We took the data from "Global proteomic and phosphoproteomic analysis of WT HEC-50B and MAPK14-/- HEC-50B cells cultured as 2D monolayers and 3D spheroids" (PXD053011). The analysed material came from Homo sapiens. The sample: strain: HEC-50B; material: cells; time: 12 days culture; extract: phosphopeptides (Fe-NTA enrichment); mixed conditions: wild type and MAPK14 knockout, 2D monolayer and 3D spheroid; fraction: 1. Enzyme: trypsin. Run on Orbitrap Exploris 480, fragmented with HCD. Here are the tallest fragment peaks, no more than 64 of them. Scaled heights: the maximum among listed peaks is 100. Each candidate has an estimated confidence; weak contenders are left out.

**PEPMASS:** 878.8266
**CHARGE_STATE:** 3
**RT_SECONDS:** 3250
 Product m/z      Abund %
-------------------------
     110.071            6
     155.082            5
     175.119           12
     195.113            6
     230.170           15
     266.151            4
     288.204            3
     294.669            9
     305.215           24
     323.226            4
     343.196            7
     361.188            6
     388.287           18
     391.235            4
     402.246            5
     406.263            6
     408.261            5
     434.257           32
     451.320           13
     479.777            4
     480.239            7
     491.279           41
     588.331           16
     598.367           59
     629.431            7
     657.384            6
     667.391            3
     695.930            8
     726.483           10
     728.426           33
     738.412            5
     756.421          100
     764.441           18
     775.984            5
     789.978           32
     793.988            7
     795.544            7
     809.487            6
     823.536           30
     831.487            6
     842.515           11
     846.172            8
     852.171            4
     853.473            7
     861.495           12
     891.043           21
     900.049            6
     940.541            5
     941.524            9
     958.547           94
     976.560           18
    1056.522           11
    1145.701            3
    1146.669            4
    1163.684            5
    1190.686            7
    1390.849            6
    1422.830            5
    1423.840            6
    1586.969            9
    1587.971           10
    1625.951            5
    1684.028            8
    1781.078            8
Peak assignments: y1 (175.119), y2 (288.204), y3 (402.246), y5 (598.367), y8++ (480.239), y9 (1056.522), b1 (434.257), b2 (491.279), b3 (588.331), b5 (756.421), b6 (853.473), b10++ (789.978), y6-H3PO4 (667.391), y7-H3PO4 (764.441), y8-H3PO4 (861.495), y9-H3PO4 (958.547), y9-H3PO4++ (479.777), y10-H3PO4 (1390.849), y10-H3PO4++ (695.930), y12-H3PO4 (1586.969), y12-H3PO4++ (793.988), y13-H3PO4 (1684.028), y13-H3PO4++ (842.515), y14-H3PO4 (1781.078), y14-H3PO4++ (891.043), b5-H2O (738.412), a1 (406.263), a5 (728.426), p-H3PO4+++ (846.172), int GP (155.082), int PP (195.113), int PPA (266.151), int PPPV (391.235), int PVK[TMTpro] (629.431), int PPVK[TMTpro] (726.483), int PPPVK[TMTpro] (823.536), whole tag (305.215), y12-H3PO4 M+1 (1587.971)
Best match: [TMTpro]-EGPPAPPPVK[TMTpro]PPPS[Phospho]PVNIR
Confidence in the match: 0.99
Lower-ranked matches: none found
Calculated mass: 2633.4592 Da
Precursor error: -0.4 ppm
Explained intensity: 78%
Backbone bonds with an ion: 11 of 18
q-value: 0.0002
Protein: WAS/WASL-interacting protein family member 2 (WIPF2, Q8TF74)
Residues: 222-240
Protein's organism: Homo sapiens
Residues whose order the peaks leave open: P4-A5, P7-K10, P12-S14, P15-V16